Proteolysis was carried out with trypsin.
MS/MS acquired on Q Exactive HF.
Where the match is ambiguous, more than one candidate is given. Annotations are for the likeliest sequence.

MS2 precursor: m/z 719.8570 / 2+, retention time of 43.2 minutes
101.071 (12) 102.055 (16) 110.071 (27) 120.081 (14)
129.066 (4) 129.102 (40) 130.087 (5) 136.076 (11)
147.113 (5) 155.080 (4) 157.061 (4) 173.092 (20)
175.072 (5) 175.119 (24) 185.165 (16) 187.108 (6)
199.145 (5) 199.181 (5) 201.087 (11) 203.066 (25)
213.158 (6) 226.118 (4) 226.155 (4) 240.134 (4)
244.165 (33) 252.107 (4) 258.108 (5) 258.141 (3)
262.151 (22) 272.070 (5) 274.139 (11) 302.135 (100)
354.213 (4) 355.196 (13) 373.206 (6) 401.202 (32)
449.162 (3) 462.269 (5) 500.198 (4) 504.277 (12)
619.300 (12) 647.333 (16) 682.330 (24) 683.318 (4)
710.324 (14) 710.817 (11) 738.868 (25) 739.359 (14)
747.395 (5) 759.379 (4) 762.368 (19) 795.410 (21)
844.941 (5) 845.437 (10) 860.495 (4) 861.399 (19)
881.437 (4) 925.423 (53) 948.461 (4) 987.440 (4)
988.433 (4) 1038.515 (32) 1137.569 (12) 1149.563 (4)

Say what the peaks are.
101.07 [imm(Q)]; 129.10 [y1-H2O]; 130.09 [y1-NH3]; 136.08 [imm(Y)]; 147.11 [y1]; 175.07 [a2]; 185.17 [int. VI-CO]; 199.15 [int. VV]; 203.07 [b2]; 213.16 [int. VI]; 226.12 [int. QP]; 226.16 [y2-H2O]; 244.17 [y2]; 274.14 [a3]; 302.14 [b3]; 354.21 [y3-H2O]; 355.20 [y3-NH3]; 373.21 [a4]; 401.20 [b4]; 647.33 [y6]; 762.37 [y7]; 861.40 [b8-H2O]; 925.42 [y8]; 1038.52 [y9]; 1137.57 [y10]

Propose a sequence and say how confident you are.
SDVVIYDSTSQPK 0.99

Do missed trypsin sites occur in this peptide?
Zero missed sites.